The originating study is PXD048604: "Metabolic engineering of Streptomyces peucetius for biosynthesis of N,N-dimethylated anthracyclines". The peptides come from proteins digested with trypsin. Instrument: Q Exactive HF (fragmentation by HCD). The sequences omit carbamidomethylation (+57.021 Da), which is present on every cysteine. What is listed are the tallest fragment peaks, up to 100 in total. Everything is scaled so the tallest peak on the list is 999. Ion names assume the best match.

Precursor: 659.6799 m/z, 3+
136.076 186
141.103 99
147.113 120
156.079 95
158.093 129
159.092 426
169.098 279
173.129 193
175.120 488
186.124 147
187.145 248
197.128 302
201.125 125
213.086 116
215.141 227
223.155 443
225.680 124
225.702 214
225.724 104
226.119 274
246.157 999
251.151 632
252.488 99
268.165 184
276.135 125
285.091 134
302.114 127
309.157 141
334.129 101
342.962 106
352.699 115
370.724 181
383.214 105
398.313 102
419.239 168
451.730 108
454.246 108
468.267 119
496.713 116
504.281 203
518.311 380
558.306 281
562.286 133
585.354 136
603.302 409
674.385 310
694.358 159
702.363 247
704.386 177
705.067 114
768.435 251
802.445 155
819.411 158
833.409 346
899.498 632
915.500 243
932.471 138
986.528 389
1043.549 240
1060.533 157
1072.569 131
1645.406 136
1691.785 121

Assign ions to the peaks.
- 175.120: y1 +R
- 246.157: y2 +A
- 674.385: y6
- 802.445: y7 +Q
- 899.498: y8 +P
- 986.528: y9 +S
- 251.151: b2 +HL
- 419.239: b4 +PA
- 518.311: b5 +V
- 704.386: b6 +W
- 352.699: b6^2
- 819.411: b7 +D
- 158.093: y1-NH3
- 451.730: b8-H2O^2
- 1060.533: b10-H2O
- 223.155: a2
- 141.103: internal-PA-CO
- 169.098: internal-PA
- 173.129: internal-TV-CO
- 201.125: internal-TV
- 226.119: internal-PQ
- 268.165: internal-PAV
- 302.114: internal-WD
- 454.246: internal-PAVW
- 159.092: imm W

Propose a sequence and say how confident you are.
HLPAVWDTASPQTVLDAR [0.99]

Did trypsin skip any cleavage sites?
Count: 0.

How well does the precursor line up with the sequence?
+3.2 ppm, based on a calculated m/z of 659.6778.